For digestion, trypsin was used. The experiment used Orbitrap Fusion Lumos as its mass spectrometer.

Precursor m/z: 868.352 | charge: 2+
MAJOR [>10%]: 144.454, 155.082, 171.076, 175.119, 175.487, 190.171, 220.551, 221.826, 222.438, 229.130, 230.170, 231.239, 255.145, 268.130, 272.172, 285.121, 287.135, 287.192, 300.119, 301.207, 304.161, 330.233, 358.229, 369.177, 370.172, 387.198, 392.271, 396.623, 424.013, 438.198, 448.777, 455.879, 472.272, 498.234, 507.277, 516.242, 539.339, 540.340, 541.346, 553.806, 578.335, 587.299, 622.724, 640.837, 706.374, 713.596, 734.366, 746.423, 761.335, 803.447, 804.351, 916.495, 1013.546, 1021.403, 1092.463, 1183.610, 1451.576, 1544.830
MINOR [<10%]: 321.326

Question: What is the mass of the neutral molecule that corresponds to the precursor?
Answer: 1734.689 Da, the result of (m/z minus 1.00728) times 2.

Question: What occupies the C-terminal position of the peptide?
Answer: Arginine, i.e. R.

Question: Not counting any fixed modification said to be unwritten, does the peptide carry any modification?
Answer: Yes. The peptide carries the following: a TMT 6/10/11-plex tag on the N-terminus, oxidation on M6, carbamidomethylation on C7 and oxidation on M10.

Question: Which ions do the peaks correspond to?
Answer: {"175.119": "y1+", "304.161": "y2+", "287.192": "b1+", "358.229": "b2+", "472.272": "b3+", "587.299": "b4+", "734.366": "b5+", "287.135": "y2-NH3+", "387.198": "y3-CH4SO+", "516.242": "y4-CH4SO+", "1092.463": "b8-CH4SO+", "330.233": "a2+", "706.374": "a5+", "230.170": "tag ion"}

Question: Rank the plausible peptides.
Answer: [TMT6plex]-GANDFM[Oxidation]C[Carbamidomethyl]DEM[Oxidation]ER (confidence 0.99)

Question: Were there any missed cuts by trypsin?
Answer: Missed sites: 0.

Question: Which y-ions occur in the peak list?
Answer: y1 and y2.